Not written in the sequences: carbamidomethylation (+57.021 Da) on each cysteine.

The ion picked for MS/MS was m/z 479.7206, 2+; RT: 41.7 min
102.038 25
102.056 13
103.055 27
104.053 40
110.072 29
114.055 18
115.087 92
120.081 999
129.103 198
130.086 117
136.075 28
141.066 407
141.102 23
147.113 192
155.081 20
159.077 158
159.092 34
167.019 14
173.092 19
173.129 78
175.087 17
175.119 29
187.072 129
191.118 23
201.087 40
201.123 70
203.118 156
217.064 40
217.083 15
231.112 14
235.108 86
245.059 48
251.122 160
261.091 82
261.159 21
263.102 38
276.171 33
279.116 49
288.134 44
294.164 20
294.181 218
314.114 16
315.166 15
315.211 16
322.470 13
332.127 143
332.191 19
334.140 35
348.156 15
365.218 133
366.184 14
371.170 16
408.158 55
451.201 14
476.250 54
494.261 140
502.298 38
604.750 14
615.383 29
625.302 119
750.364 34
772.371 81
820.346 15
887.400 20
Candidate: ADFMEAFK (secure, 99%)
Modified residues: none
Calculated monoisotopic mass: 957.4266 Da
Matched intensity: 69%
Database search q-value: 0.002
Termini: one end was not made by the enzyme
Residues whose order the peaks leave open: none
Annotation: E immonium = 102.056; M immonium = 104.053; F immonium = 120.081; y1-H2O = 129.103; y1-NH3 = 130.086; y1 = 147.113; a2 = 159.077; EA-CO internal = 173.092; b2 = 187.072; EA internal = 201.087; DF-CO internal = 235.108; FM-CO internal = 251.122; ME internal = 261.091; DF internal = 263.102; y2-H2O = 276.171; FM internal = 279.116; y2 = 294.181; MEA-H2O internal = 314.114; MEA internal = 332.127; b3 = 334.140; EAF internal = 348.156; y3 = 365.218; FME internal = 408.158; y4-H2O = 476.250; y4 = 494.261; y5 = 625.302; y6 = 772.371; y7 = 887.400

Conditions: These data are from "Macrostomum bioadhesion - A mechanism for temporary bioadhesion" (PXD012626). The material is from Macrostomum lignano. Recorded for this sample: strain: DV1. The proteins had been digested by trypsin. The mass spectrometer used was Q Exactive, with HCD as the fragmentation method.